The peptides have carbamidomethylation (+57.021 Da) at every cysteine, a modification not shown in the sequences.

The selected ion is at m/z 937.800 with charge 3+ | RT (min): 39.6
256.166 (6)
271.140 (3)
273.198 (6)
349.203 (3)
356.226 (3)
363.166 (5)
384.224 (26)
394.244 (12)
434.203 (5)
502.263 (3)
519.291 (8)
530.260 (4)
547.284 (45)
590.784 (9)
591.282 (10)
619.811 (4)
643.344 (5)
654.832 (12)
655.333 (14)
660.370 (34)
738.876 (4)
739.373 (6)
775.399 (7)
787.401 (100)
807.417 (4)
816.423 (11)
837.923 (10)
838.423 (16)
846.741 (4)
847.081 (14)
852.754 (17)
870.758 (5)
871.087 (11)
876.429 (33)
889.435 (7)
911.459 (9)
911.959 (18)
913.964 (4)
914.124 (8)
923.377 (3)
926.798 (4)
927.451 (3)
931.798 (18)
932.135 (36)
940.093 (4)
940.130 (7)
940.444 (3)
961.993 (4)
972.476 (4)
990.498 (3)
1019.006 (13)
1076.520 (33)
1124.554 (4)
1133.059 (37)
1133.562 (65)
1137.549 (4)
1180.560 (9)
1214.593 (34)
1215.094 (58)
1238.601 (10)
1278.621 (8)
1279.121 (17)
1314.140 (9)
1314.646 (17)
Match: ALAQYLDNTFTPPAKPAEWYNATTK
Chance of being right: 99%
Modifications: none; Elemental formula: C130H191N31O39; Explained intensity: 90%; Bond coverage: 14 of 24; Order taken from the database: P13-A14, P16-K25
Peaks accounted for:
787.401	y14²⁺
1133.562	y20²⁺ isotope
1215.094	y21²⁺ isotope
547.284	b5
1133.059	y20²⁺
932.135	precursor-NH3³⁺
1214.593	y21²⁺
660.370	b6
876.429	y23³⁺
1076.520	y19²⁺
384.224	b4
931.798	precursor-H2O³⁺
911.959	y16²⁺ isotope
852.754	y22³⁺
1279.121	y22²⁺ isotope
1314.646	y23²⁺ isotope
838.423	y15²⁺ isotope
655.333	y11²⁺ isotope
1019.006	y18²⁺
394.244	int. PPAK
654.832	y11²⁺
816.423	b15²⁺
591.282	y10²⁺ isotope
837.923	y15²⁺
1238.601	b11
1180.560	y10
911.459	y16²⁺
590.784	y10²⁺
1314.140	y23²⁺
914.124	y24³⁺
519.291	a5
1278.621	y22²⁺
775.399	b7
889.435	b8
739.373	y13²⁺ isotope
256.166	b3
643.344	b6-NH3
363.166	int. AQY
1137.549	b10
1124.554	y20-NH3²⁺
807.417	b15-H2O²⁺
530.260	b5-NH3
738.876	y13²⁺
972.476	b9-H2O
356.226	a4

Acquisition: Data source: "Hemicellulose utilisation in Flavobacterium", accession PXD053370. In terms of species, the sample is from Flavobacterium sp. F52. Proteolysis: trypsin. Instrument for these spectra: Orbitrap Fusion.